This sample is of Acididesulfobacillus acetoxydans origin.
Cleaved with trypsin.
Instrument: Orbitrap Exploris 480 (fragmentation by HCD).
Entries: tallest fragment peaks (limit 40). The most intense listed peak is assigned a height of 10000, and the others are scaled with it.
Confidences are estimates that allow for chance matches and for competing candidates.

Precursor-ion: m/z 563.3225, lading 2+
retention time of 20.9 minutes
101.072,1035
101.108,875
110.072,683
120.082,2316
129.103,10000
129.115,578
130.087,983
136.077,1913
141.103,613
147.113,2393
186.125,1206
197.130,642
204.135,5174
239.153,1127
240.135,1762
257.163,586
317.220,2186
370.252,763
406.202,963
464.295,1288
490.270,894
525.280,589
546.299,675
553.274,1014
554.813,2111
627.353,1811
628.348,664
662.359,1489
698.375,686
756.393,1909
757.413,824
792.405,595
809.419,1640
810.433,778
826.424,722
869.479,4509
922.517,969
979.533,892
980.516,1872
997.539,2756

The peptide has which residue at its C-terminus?
Residue: lysine (K).

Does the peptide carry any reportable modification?
No modification to report.

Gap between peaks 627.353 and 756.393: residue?
Peak-to-peak difference 129.040; matches glutamate (E), residue mass 129.043.

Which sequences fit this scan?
{"KQLEYFLGK": 0.99}

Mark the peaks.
{"y1 +K": 147.113, "y2 +G": 204.135, "y3 +L": 317.220, "y4 +F": 464.295, "y5 +Y": 627.353, "y6 +E": 756.393, "y7 +L": 869.479, "y8 +Q": 997.539, "b2 +KQ": 257.163, "b3 +L": 370.252, "b5 +EY": 662.359, "b6 +F": 809.419, "b7 +L": 922.517, "b8 +G": 979.533, "b8^2+": 490.270, "y1-18": 129.103, "y1-17": 130.087, "y2-18": 186.125, "y8-17": 980.516, "b2-18": 239.153, "b2-17": 240.135, "b6-17": 792.405, "a1": 101.108, "precursor-17^2+": 554.813, "internal LEY": 406.202, "Q immonium": 101.072, "F immonium": 120.082, "Y immonium": 136.077}

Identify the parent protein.
PRC-barrel domain protein (DEACI_1394, A0A8S0XBC6), residues 202 to 210.